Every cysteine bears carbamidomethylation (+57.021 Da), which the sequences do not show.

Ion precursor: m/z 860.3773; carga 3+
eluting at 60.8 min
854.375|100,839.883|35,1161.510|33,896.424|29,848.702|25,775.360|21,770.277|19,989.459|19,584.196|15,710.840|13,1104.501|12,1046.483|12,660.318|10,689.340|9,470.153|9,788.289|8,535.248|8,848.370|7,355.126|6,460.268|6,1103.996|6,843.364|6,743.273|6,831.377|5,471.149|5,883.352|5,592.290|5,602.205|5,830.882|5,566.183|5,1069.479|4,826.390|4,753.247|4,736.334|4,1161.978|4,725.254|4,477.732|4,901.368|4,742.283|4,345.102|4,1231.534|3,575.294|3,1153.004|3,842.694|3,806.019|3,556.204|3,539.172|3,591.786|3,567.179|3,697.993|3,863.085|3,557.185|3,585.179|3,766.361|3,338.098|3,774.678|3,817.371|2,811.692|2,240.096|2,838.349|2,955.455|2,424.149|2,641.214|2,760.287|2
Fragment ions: no ion series assigned
What it could be: unidentified
Observed mass: 2578.110 Da

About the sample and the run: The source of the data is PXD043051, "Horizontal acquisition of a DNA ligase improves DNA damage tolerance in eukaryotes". Organism(s): Adineta vaga. Recorded for this sample: material: whole animal soluble protein extract. The enzyme used for digestion was trypsin. Instrument for these spectra: timsTOF Pro.